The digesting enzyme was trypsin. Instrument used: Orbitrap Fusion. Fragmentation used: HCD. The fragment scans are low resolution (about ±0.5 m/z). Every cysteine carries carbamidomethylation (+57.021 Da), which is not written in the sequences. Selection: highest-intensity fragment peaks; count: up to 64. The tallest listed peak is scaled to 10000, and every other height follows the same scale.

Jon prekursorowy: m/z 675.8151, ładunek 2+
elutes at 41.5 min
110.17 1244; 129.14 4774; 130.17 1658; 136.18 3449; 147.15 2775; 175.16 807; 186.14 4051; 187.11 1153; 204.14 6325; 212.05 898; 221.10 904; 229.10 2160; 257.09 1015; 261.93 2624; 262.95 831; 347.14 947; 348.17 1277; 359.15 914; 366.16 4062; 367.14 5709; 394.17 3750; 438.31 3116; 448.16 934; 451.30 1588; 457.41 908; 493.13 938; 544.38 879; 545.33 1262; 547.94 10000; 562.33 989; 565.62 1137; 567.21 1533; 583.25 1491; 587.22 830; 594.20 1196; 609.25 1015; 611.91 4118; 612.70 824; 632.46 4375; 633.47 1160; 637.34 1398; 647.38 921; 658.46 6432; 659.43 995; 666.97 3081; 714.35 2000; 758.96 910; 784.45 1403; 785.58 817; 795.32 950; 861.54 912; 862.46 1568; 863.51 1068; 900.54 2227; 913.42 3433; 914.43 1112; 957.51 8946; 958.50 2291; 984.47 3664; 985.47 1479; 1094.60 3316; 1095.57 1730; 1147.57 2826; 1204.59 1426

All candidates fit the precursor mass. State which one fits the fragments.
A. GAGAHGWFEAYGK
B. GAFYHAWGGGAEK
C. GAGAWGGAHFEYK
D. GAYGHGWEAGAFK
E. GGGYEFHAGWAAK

(A)

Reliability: 0.99
Assigned peaks: 147.15 (y1 +K); 204.14 (y2 +G); 367.14 (y3 +Y); 438.31 (y4 +A); 567.21 (y5 +E); 714.35 (y6 +F); 900.54 (y7 +W); 957.51 (y8 +G); 1094.60 (y9 +H); 547.94 (y9++); 583.25 (y10++ +A); 611.91 (y11++ +G); 647.38 (y12++ +A); 129.14 (b2 +GA); 186.14 (b3 +G); 257.09 (b4 +A); 394.17 (b5 +H); 451.30 (b6 +G); 637.34 (b7 +W); 784.45 (b8 +F); 913.42 (b9 +E); 457.41 (b9++); 984.47 (b10 +A); 1147.57 (b11 +Y); 1204.59 (b12 +G); 229.10 (a4); 666.97 (p-H2O++); 110.17 (imm. H); 136.18 (imm. Y); 785.58 (b8 13C); 914.43 (b9 13C); 958.50 (y8 13C); 985.47 (b10 13C); 1095.57 (y9 13C)